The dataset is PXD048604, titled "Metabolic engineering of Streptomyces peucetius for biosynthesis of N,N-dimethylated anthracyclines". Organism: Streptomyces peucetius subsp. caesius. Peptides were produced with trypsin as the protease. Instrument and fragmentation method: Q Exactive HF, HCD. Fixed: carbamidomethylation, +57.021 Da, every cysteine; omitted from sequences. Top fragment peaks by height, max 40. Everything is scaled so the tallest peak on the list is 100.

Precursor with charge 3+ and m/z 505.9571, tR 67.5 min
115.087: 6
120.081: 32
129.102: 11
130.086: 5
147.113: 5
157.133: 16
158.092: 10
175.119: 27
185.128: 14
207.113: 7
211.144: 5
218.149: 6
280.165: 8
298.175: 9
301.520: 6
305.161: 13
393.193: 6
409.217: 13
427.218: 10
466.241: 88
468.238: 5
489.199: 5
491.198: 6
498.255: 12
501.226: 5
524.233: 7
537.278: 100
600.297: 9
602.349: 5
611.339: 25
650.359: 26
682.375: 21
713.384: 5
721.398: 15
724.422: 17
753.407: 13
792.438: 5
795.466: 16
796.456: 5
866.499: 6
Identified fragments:
175.12  y1
409.22  y3
466.24  y4
537.28  y5
650.36  y6
721.40  y7
792.44  y8
211.14  b2
611.34  b6
724.42  b7
795.47  b8
866.50  b9
158.09  y1-NH3
305.16  y2-NH3
157.13  internal AL-CO
185.13  internal AL
280.17  internal PVT-H2O
298.18  internal PVT
427.22  internal PVTE
498.26  internal PVTEA
120.08  imm(F)
Matches:
1. LPVTEALAALAGSFR (99%)
PTMs: none; Elemental formula: C69H114N18O20; Calculated monoisotopic mass: 1514.8457 Da; Explained intensity: 77%; Backbone bonds with an ion: 9 of 14; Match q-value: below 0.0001; Neutral mass: 1514.849 Da; Stretches of unproven order: L1-P2, V3-A6, S13-F14